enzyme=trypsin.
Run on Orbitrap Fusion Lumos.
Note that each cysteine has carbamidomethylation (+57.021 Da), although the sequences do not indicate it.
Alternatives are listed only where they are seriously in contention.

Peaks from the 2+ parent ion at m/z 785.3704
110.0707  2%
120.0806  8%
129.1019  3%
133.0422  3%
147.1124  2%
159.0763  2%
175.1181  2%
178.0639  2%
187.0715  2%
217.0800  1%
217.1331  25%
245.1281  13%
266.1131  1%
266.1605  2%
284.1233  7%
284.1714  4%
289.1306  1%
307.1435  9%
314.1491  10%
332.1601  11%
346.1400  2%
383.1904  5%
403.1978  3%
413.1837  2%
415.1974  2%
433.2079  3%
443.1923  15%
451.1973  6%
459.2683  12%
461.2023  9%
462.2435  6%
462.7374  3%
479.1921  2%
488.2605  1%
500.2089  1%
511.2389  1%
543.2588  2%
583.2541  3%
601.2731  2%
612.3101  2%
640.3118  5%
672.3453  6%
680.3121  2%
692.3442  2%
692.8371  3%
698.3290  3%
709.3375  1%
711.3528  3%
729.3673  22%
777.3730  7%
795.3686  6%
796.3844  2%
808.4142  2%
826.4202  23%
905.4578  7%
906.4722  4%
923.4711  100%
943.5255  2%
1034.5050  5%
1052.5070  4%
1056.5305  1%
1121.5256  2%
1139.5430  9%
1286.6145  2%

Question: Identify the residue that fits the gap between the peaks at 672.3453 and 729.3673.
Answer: The observed gap, 57.0220, agrees with the residue mass of glycine (G), 57.0215.

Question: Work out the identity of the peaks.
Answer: 110.0707 is H immonium | 120.0806 is F immonium | 129.1019 is y1-H2O+ | 147.1124 is y1+ | 159.0763 is a2+ | 187.0715 is b2+ | 217.0800 is internal SE | 217.1331 is internal PF-CO | 245.1281 is internal PF | 266.1131 is b3-H2O+ | 266.1605 is y2-H2O+ | 284.1233 is b3+ | 284.1714 is y2+ | 314.1491 is internal PFS-H2O | 332.1601 is internal PFS | 403.1978 is internal APFS | 413.1837 is b4-H2O+ | 461.2023 is internal PFSE | 462.2435 is y9++ | 488.2605 is y4+ | 500.2089 is b5-H2O+ | 543.2588 is internal PGPSGF | 672.3453 is y6+ | 711.3528 is y7-H2O+ | 729.3673 is y7+ | 808.4142 is y8-H2O+ | 826.4202 is y8+ | 905.4578 is y9-H2O+ | 923.4711 is y9+ | 1034.5050 is y10-H2O+ | 1052.5070 is y10+ | 1121.5256 is y11-H2O+ | 1139.5430 is y11+ | 1286.6145 is y12+

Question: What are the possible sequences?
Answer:
* DAPFSEPPGPSGFHK - 99%

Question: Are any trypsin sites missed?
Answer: None present.

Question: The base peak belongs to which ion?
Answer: m/z 923.4711 corresponds to y9+, i.e. the last 9 residues (PPGPSGFHK), charge 1+.

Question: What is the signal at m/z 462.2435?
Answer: At m/z 462.2435: y9++, corresponding to the last 9 residues (PPGPSGFHK), charge 2+.